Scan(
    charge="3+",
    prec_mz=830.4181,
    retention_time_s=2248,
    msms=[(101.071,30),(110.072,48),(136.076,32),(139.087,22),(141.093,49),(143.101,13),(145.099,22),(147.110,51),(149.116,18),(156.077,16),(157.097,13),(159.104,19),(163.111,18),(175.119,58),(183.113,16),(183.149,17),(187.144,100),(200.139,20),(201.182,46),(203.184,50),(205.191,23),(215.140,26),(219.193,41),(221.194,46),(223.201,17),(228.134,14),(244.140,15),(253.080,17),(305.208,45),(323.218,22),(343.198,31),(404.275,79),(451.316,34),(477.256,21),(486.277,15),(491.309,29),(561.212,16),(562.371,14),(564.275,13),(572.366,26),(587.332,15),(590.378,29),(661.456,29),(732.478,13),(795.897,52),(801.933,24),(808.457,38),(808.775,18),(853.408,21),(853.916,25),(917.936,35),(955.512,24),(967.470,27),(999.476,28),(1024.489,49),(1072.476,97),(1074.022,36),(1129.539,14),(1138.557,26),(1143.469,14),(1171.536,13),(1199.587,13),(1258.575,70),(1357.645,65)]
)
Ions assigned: 175.119 -> y(1), 564.275 -> y(4), 795.897 -> y(14)++, 853.408 -> y(15)++, 917.936 -> y(16)++, 967.470 -> y(17)++, 1024.489 -> y(18)++, 1074.022 -> y(19)++, 215.140 -> b(2), 343.198 -> b(3), 1129.539 -> y(20)-NH3++, 187.144 -> a(2), 101.071 -> immonium Q, 136.076 -> immonium Y, 853.916 -> y(15)++ isotope
Peptide candidates:
#1 TIQVNVEDSIAQESGPTRPYER, high
Modified residues: none | Elemental formula: C105H169N31O39 | Calculated monoisotopic mass: 2488.2194 Da | Precursor error: +5.2 ppm | Cleavages seen: 9 of 21 | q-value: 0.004 | Source protein: RNA helicase (C7M84_010856, A0A423T2W4) | Position in protein: 176-197 | Protein's organism: Penaeus vannamei | Neutral mass: 2488.232 Da | Order taken from the database: T1-I2, S9-R18, P19-E21

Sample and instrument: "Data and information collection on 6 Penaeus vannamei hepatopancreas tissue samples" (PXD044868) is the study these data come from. Sample source (organism): Penaeus vannamei. The sample: material: hepatopancreas; treatment: white spot syndrome virus infection; time: 12 h post infection. enzyme=trypsin. Mass spectrometer: Q Exactive HF.